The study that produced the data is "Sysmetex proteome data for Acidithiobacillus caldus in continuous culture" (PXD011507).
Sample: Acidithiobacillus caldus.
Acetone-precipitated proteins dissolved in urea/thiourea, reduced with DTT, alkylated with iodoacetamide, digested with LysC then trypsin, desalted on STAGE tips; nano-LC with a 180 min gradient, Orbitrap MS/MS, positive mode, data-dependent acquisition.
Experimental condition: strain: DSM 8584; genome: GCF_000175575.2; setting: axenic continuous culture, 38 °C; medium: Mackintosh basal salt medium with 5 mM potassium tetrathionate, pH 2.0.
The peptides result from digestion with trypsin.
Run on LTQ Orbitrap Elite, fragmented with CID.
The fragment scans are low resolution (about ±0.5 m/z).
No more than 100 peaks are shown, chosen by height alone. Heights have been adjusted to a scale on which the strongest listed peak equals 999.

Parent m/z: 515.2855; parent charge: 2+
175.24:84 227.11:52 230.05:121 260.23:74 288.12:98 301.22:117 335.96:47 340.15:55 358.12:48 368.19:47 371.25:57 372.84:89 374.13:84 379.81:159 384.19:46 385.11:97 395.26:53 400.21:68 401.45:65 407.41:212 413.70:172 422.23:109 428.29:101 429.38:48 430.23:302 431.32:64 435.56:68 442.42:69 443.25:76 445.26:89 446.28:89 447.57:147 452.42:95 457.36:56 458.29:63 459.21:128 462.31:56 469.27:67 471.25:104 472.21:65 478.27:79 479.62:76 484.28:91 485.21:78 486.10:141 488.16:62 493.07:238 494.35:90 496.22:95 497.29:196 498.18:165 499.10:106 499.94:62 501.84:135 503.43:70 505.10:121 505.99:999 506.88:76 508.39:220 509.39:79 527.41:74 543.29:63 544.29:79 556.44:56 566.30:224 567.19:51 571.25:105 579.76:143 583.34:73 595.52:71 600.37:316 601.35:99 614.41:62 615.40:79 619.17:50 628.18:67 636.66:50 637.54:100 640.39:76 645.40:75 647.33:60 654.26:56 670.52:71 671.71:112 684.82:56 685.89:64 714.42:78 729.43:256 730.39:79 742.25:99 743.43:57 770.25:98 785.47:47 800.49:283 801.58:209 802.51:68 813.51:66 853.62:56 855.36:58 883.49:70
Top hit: NDAEGLGLLK - 0.99
Modified residues: none
Formula: C44H76N12O16
Calculated mass: 1028.5502 Da
Mass error: +6.0 ppm
Explained intensity: 27%
Protein match: Large ribosomal subunit protein uL5 (rplE, A0A1E7YQZ6)
Neutral mass: 1028.556 Da
Order not shown by the fragments: N1-D2, L6-L8
Fragment annotation:
b2	230.05
y2	260.23
y4 or b4	430.23
a5	459.21
prec-H2O++	505.99
y5	543.29
y6	600.37
y6 isotope	601.35
y7	729.43
y7 isotope	730.39
b8	770.25
y8	800.49
b9	883.49